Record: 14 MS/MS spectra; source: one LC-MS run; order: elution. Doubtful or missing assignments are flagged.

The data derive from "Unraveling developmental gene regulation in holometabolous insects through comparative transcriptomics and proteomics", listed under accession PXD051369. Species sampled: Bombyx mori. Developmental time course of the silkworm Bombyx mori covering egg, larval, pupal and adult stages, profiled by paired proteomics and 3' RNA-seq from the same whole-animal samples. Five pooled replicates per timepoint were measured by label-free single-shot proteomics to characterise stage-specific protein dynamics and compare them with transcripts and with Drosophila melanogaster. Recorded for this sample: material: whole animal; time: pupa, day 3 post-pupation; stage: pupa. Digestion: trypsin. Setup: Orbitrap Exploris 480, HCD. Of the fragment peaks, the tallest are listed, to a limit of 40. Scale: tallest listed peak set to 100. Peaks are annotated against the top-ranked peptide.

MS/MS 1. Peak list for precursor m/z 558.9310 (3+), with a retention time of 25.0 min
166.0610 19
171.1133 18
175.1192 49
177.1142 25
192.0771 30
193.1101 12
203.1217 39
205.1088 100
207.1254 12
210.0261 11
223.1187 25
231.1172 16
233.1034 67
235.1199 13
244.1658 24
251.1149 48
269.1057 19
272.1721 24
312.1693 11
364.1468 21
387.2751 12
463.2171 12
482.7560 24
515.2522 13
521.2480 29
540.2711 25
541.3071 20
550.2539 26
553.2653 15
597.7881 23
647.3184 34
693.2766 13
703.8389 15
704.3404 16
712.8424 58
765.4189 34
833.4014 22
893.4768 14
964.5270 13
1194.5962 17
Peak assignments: {"765.4189": "y6", "893.4768": "y7 +Q", "482.7560": "y8 2+ +A", "540.2711": "y9 2+ +D", "597.7881": "y10 2+ +D", "647.3184": "y11 2+ +V", "712.8424": "y12 2+ +M", "521.2480": "y13 3+ +H", "251.1149": "b2 +[Acetyl]-AH", "703.8389": "y12-H2O 2+", "233.1034": "b2-H2O", "364.1468": "b3-H2O", "463.2171": "b4-H2O", "693.2766": "b6-H2O", "223.1187": "a2", "553.2653": "parent-NH3 3+", "203.1217": "int. MV-CO", "207.1254": "int. PH-CO", "231.1172": "int. MV", "235.1199": "int. PH", "269.1057": "int. HM", "704.3404": "y12-H2O 2+ isotope"}
Leading candidate: [Acetyl]-AHMVDDAQNNRPHK
Probability: 75%

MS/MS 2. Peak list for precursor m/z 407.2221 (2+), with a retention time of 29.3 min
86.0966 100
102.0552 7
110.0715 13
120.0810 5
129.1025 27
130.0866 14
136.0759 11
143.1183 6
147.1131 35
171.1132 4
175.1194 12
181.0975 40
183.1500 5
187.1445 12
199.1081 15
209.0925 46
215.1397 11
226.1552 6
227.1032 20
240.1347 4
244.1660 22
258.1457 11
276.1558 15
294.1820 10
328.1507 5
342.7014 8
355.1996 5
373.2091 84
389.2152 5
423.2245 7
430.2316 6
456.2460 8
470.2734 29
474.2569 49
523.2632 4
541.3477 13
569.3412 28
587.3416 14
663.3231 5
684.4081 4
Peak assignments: {"147.1131": "y1 +K", "276.1558": "y2 +E", "373.2091": "y3 +P", "474.2569": "y4 +T", "587.3416": "y5 +I", "342.7014": "y6 2+ +P", "227.1032": "b2 +EP", "129.1025": "y1-H2O", "130.0866": "y1-NH3", "258.1457": "y2-H2O", "355.1996": "y3-H2O", "456.2460": "y4-H2O", "209.0925": "b2-H2O", "423.2245": "b4-H2O", "102.0552": "a1", "199.1081": "a2", "187.1445": "int. IT-CO", "215.1397": "int. IT", "328.1507": "int. TPE", "86.0966": "immonium L/I"}
Leading candidate: EPITPEK
Probability: 90%

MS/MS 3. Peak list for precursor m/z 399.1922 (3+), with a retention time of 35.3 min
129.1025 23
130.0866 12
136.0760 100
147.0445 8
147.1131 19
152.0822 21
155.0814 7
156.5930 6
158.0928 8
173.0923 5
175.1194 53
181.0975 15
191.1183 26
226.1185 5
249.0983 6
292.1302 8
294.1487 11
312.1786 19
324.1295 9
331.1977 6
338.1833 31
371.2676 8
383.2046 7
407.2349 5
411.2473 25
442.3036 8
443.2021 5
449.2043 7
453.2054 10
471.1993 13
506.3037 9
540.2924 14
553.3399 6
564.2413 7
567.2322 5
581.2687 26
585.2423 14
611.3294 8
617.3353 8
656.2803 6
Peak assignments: {"175.1194": "y1 +R", "312.1786": "y2 +H", "156.5930": "y2 2+", "411.2473": "y3 +V", "540.2924": "y4 +E", "611.3294": "y5 +A", "324.1295": "b3 +[Acetyl]-HSG", "471.1993": "b4 +F", "585.2423": "b5 +N", "656.2803": "b6 +A", "158.0928": "y1-NH3", "249.0983": "b2-H2O", "567.2322": "b5-H2O", "152.0822": "a1", "443.2021": "a4", "292.1302": "int. SGF"}
Leading candidate: [Acetyl]-HSGFNAEVHR
Probability: 85%

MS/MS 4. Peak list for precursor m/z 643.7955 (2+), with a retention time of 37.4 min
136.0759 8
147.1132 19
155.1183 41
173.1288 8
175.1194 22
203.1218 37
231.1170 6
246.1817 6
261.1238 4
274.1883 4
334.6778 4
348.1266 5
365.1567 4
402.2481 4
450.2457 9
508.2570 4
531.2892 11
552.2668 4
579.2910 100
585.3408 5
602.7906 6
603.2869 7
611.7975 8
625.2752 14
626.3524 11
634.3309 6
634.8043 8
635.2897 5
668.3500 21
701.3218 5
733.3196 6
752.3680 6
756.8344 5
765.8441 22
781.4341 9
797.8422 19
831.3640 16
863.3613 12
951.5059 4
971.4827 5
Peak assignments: {"175.1194": "y1 +R", "402.2481": "y3 +LN", "531.2892": "y4 +E", "668.3500": "y5 +H", "334.6778": "y5 2+", "781.4341": "y6 +I", "508.2570": "y8 2+ +SM[Oxidation]", "951.5059": "y8-CH4SO", "611.7975": "parent-CH4SO 2+", "635.2897": "parent-NH3 2+"}
Leading candidate: [Acetyl]-DNSM[Oxidation]IHELNR
Probability: 85%

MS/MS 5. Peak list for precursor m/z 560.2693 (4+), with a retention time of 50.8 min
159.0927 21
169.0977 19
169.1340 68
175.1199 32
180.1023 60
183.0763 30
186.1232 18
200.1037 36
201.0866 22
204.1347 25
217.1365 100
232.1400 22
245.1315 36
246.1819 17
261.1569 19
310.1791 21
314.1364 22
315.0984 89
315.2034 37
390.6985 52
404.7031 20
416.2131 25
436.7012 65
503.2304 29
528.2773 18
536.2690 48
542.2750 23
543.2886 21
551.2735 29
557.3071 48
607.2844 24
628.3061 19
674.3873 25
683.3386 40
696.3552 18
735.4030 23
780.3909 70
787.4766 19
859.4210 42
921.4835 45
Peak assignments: {"261.1569": "y2 +NK", "536.2690": "y5 +STS", "683.3386": "y6 +F", "780.3909": "y7 +P", "390.6985": "y7 2+", "245.1315": "b2 +IM", "217.1365": "a2"}
Leading candidate: IMAETGHKYEEPAPFSTSNK at M+1
Probability: 90%

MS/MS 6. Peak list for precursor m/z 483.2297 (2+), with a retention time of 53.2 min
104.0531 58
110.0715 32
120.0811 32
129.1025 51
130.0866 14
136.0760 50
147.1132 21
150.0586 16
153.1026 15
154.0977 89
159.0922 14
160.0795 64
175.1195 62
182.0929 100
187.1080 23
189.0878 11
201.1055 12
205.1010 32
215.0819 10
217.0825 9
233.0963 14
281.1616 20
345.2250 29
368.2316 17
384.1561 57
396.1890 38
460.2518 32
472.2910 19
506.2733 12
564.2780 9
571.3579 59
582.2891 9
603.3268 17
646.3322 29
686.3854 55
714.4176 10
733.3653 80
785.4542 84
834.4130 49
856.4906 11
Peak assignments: {"175.1195": "y1 +R", "345.2250": "y3 +VA", "460.2518": "y4 +D", "646.3322": "y5 +W", "733.3653": "y6 +S", "834.4130": "y7 +T", "233.0963": "b2 +MT", "205.1010": "a2", "104.0531": "immonium M", "159.0922": "immonium W"}
Leading candidate: MTSWDVAR
Probability: 99%

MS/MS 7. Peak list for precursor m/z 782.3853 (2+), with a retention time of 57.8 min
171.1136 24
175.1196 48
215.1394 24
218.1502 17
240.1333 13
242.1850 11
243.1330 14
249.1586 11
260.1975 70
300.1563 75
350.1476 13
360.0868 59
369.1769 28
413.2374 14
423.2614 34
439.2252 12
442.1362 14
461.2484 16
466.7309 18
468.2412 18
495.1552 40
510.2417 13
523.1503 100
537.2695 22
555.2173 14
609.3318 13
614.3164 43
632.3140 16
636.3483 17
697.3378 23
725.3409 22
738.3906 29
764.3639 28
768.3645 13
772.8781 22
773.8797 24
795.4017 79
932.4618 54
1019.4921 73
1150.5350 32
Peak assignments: {"175.1196": "y1 +R", "439.2252": "y3 +TY", "609.3318": "y5 +AV", "738.3906": "y6 +E", "795.4017": "y7 +G", "932.4618": "y8 +H", "466.7309": "y8 2+", "1019.4921": "y9 +S", "510.2417": "y9 2+", "1150.5350": "y10 +M", "632.3140": "y11 2+ +L", "725.3409": "y13 2+ +GE", "171.1136": "b2 +LG", "300.1563": "b3 +E", "413.2374": "b4 +L", "768.3645": "b7 +MSH", "772.8781": "parent-H2O 2+", "215.1394": "int. EL-CO", "243.1330": "int. EL"}
Leading candidate: LGELMSHGEAVTYR at M+1
Probability: 99%

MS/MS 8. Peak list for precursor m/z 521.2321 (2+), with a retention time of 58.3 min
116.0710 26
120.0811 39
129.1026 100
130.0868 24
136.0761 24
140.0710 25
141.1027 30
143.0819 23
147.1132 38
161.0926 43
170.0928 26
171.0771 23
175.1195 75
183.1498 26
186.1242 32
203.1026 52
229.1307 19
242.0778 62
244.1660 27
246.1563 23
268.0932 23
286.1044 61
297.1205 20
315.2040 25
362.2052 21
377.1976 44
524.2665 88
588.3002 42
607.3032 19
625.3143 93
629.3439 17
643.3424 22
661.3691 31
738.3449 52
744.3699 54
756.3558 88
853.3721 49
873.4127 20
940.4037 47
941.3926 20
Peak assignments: {"175.1195": "y1 +R", "246.1563": "y2 +A", "377.1976": "y3 +M", "524.2665": "y4 +F", "625.3143": "y5 +T", "756.3558": "y6 +M", "853.3721": "y7 +D[Dehydrated]", "940.4037": "y8 +S", "286.1044": "b3 +TSD[Dehydrated]", "229.1307": "y2-NH3", "607.3032": "y5-H2O", "738.3449": "y6-H2O", "171.0771": "b2-H2O", "268.0932": "b3-H2O", "161.0926": "a2", "120.0811": "immonium F"}
Leading candidate: TSD[Dehydrated]MTFMAR
Probability: 85%

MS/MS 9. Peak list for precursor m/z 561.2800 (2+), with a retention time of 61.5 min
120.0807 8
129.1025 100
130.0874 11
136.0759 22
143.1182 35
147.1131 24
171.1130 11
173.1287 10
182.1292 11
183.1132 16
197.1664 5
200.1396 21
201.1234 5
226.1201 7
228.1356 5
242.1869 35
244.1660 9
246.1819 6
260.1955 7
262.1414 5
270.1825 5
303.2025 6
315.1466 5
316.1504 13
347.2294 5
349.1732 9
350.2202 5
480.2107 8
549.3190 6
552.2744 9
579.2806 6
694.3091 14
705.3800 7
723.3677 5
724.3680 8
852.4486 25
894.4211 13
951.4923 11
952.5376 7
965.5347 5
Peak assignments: {"147.1131": "y1 +K", "262.1414": "y2 +D", "349.1732": "y3 +S", "480.2107": "y4 +M", "579.2806": "y5 +V", "694.3091": "y6 +D", "894.4211": "y8 +SI", "228.1356": "b2 +QV", "129.1025": "y1-H2O", "130.0874": "y1-NH3", "200.1396": "a2", "552.2744": "parent-H2O 2+", "316.1504": "int. SID"}
Leading candidate: QVSIDVMSDK
Probability: 99%

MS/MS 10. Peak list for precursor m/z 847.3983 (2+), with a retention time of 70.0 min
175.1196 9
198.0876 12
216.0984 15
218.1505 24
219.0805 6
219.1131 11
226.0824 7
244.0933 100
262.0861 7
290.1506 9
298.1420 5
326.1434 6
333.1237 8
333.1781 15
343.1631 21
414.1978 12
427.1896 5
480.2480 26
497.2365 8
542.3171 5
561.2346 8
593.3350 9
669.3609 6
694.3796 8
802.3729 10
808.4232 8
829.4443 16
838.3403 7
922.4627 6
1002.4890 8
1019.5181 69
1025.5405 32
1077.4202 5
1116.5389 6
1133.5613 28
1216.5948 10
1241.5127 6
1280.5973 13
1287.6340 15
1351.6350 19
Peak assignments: {"218.1505": "y2 +AK", "333.1781": "y3 +D", "480.2480": "y4 +F", "593.3350": "y5 +I", "694.3796": "y6 +T", "808.4232": "y7 +N", "922.4627": "y8 +N", "1019.5181": "y9 +P", "1133.5613": "y10 +N", "1280.5973": "y11 +M[Oxidation]", "1351.6350": "y12 +A", "244.0933": "b2 +N[Deamidated]Q", "343.1631": "b3 +V", "414.1978": "b4 +A", "561.2346": "b5 +M[Oxidation]", "1002.4890": "y9-NH3", "1116.5389": "y10-NH3", "1216.5948": "y11-CH4SO", "1287.6340": "y12-CH4SO", "226.0824": "b2-H2O", "497.2365": "b5-CH4SO", "216.0984": "a2", "219.0805": "int. AM[Oxidation]", "262.0861": "int. M[Oxidation]N", "333.1237": "int. AM[Oxidation]N"}
Leading candidate: N[Deamidated]QVAM[Oxidation]NPNNTIFDAK
Probability: 90%
Other contenders: NQ[Deamidated]VAM[Oxidation]NPNNTIFDAK - 5%
Localization is not certain.

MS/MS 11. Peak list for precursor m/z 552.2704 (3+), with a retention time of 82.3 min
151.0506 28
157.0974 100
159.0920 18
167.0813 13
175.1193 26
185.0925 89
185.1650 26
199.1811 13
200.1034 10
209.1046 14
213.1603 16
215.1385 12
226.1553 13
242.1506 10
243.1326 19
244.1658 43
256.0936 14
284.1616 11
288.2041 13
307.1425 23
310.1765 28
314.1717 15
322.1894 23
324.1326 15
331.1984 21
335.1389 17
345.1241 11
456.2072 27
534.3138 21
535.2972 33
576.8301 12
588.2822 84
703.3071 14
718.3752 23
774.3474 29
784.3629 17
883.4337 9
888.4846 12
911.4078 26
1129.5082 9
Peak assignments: {"244.1658": "y2 +PK", "331.1984": "y3 +S", "588.2822": "y5 +PC[Carbamidomethyl]", "703.3071": "y6 +D", "774.3474": "y7 +A", "911.4078": "y8 +H", "456.2072": "y8 2+", "1129.5082": "y10 +AF", "185.0925": "b2 +[Acetyl]-AA", "284.1616": "b3 +V", "226.1553": "y2-H2O", "314.1717": "y3-NH3", "167.0813": "b2-H2O", "157.0974": "a2", "185.1650": "int. VL-CO", "209.1046": "int. HA", "213.1603": "int. VL", "215.1385": "int. LE-CO", "243.1326": "int. LE", "324.1326": "int. HAD", "345.1241": "int. PC[Carbamidomethyl]S"}
Leading candidate: [Acetyl]-AAVLEAFHADPC[Carbamidomethyl]SPK
Probability: 85%

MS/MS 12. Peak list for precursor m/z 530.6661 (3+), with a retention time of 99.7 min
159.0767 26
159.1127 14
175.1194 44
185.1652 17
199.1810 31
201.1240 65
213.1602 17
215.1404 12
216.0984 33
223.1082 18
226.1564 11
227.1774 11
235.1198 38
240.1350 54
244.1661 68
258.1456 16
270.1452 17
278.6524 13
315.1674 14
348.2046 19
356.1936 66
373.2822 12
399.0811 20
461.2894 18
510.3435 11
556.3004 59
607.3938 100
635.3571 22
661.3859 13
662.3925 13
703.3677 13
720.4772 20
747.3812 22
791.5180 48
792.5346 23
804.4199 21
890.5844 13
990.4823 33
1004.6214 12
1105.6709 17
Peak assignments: {"373.2822": "y3 +LIK", "510.3435": "y4 +H", "607.3938": "y5 +P", "720.4772": "y6 +I", "791.5180": "y7 +A", "890.5844": "y8 +V", "1004.6214": "y9 +N", "1105.6709": "y10 +T", "159.0767": "b2 +AS", "258.1456": "b3 +V", "240.1350": "b3-H2O", "315.1674": "int. TNV", "348.2046": "int. IPH", "461.2894": "int. IPHL"}
Leading candidate: ASVLITNVAIPHLIK at M+1
Probability: 99%

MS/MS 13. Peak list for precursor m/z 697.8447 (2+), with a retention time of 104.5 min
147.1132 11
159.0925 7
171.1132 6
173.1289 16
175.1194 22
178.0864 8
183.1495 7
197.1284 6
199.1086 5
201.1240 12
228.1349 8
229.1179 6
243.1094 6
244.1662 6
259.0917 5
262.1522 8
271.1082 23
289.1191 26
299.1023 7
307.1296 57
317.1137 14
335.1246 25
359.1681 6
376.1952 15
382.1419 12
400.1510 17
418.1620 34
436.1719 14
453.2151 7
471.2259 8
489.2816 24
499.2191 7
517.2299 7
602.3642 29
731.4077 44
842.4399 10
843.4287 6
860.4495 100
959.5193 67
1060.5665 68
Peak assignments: {"175.1194": "y1 +R", "262.1522": "y2 +S", "376.1952": "y3 +N", "489.2816": "y4 +L", "602.3642": "y5 +I", "731.4077": "y6 +E", "860.4495": "y7 +E", "959.5193": "y8 +V", "1060.5665": "y9 +T", "335.1246": "b2 +[Acetyl]-EY", "436.1719": "b3 +T", "359.1681": "y3-NH3", "842.4399": "y7-H2O", "843.4287": "y7-NH3", "317.1137": "b2-H2O", "418.1620": "b3-H2O", "517.2299": "b4-H2O", "307.1296": "a2", "173.1289": "int. TV-CO", "201.1240": "int. TV", "228.1349": "int. LN", "229.1179": "int. VE", "259.0917": "int. EE"}
Leading candidate: [Acetyl]-EYTVEEILNSR
Probability: 80%

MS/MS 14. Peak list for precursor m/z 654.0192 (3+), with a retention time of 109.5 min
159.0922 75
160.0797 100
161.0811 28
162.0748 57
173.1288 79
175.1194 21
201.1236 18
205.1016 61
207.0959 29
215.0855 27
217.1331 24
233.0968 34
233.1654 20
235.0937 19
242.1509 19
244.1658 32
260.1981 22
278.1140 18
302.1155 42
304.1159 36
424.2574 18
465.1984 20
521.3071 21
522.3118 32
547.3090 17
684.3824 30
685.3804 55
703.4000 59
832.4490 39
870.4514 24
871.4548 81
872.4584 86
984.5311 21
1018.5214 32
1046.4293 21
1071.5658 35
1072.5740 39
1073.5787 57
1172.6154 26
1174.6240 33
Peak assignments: {"547.3090": "y5", "703.4000": "y7 +GV", "832.4490": "y8 +E", "1018.5214": "y9 +W", "159.0922": "immonium W"}
Leading candidate: FKAPVPFGPWEGVLDATK at M+1
Probability: 90%